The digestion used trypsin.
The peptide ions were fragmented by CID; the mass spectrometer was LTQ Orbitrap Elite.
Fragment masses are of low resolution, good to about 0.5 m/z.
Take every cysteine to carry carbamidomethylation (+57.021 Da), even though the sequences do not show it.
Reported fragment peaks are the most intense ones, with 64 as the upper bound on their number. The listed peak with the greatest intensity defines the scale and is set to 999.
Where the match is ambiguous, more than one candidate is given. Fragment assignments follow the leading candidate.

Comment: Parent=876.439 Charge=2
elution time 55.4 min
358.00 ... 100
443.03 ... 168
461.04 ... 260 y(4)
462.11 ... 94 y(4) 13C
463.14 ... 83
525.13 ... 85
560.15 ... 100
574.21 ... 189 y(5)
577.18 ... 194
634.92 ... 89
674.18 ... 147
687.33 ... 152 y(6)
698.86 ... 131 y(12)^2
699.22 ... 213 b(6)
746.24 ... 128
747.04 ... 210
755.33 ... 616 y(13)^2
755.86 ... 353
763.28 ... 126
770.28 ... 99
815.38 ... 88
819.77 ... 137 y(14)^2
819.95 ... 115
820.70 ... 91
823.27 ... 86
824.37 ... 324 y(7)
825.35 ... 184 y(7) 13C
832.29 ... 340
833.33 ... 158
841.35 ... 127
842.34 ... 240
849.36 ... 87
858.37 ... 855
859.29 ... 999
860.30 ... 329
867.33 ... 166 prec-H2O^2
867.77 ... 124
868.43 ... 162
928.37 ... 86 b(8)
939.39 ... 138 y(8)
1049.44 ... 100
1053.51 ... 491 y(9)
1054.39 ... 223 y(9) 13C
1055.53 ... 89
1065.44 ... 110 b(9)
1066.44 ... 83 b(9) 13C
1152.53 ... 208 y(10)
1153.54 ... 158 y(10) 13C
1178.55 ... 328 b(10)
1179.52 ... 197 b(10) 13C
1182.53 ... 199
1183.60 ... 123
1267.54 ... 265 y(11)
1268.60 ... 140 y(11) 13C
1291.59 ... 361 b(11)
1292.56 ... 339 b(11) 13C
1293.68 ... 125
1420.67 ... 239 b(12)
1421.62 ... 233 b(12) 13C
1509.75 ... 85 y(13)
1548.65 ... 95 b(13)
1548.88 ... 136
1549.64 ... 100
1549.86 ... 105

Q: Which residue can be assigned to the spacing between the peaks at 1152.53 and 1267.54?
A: A residue mass of 115.03, that of aspartate (D), matches the observed gap of 115.01.

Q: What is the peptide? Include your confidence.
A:
1. IELEDVNDHLIEQGK 99%